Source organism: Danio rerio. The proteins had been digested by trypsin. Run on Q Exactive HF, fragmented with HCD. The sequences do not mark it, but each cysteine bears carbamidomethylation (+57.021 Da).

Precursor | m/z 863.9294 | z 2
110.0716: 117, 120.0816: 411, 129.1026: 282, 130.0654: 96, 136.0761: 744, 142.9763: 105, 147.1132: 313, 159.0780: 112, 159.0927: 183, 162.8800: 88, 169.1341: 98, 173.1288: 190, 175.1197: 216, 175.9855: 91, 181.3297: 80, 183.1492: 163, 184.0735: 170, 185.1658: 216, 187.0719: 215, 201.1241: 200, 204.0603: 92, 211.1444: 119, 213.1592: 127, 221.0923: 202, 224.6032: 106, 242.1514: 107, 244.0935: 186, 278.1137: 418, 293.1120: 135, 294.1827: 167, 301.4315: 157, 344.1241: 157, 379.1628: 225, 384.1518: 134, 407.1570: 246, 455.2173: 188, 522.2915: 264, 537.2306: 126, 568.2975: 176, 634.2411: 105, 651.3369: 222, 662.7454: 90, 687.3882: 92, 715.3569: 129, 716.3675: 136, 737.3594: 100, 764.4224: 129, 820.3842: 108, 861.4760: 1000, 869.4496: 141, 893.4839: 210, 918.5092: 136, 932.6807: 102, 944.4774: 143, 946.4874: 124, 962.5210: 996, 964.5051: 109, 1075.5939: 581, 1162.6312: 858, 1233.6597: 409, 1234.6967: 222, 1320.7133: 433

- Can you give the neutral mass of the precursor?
  1725.844 Da [(m/z − 1.00728) × 2].

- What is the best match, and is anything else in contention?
  1) YGGESASITPLEDLFK, almost certain, 99%

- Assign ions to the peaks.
  120.0816 = F immonium; 129.1026 = y(1)-18; 136.0761 = Y immonium; 147.1132 = y(1); 159.0780 = internal SA; 173.1288 = internal SI-28; 183.1492 = internal PL-28; 187.0719 = internal GE; 201.1241 = internal SI; 211.1444 = internal PL; 221.0923 = b(2); 244.0935 = internal GGE; 278.1137 = b(3); 294.1827 = y(2); 379.1628 = a(4); 407.1570 = b(4); 455.2173 = internal PLED; 522.2915 = y(4); 568.2975 = internal PLEDL; 634.2411 = b(7)-18; 651.3369 = y(5); 716.3675 = y(13)-18(2+); 764.4224 = y(6); 861.4760 = y(7); 962.5210 = y(8); 1075.5939 = y(9); 1162.6312 = y(10); 1233.6597 = y(11); 1320.7133 = y(12)

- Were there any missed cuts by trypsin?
  No missed sites.